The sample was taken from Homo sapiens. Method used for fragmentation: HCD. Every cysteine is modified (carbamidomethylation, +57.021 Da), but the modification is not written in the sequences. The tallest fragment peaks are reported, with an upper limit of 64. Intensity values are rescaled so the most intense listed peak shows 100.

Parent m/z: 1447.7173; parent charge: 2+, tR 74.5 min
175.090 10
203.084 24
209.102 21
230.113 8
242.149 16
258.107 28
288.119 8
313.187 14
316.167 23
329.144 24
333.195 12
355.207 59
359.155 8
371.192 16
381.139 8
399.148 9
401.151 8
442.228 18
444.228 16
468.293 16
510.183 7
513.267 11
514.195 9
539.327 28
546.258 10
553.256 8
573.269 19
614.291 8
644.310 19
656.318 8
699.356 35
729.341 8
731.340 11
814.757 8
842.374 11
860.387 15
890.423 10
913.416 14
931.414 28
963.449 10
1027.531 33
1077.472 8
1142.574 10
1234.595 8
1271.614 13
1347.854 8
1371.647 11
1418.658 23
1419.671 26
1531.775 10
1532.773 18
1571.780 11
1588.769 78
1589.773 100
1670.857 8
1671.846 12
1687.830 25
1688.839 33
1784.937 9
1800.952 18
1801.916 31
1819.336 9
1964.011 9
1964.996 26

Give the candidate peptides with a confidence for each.
MALQEASEAYLVGLFEDTNLCAIHAK, probability 99%

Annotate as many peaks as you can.
y14 isotope = 1589.77, y14 = 1588.77, y3 = 355.21, y6 = 699.36, y9 = 1027.53, y15 isotope = 1688.84, internal QE = 258.11, y5 = 539.33, b9 = 931.41, y12 isotope = 1419.67, y15 = 1687.83, b2 = 203.08, internal QEA = 329.14, y12 = 1418.66, b3 = 316.17, internal HA = 209.10, b6 = 644.31, b5 = 573.27, internal ALQE = 442.23, y13 isotope = 1532.77, y16 = 1800.95, internal LQ = 242.15, internal LQE = 371.19, y4 = 468.29, b4 = 444.23, b8 = 860.39, b9-H2O = 913.42, internal ALQ = 313.19, y11 = 1271.61, b7 = 731.34, b8-H2O = 842.37, y14-NH3 = 1571.78, y13 = 1531.78, y10 = 1142.57, a2 = 175.09, y17 = 1964.01, internal EAS = 288.12, internal ASEA = 359.16, b10-NH3 = 1077.47, internal QE-CO = 230.11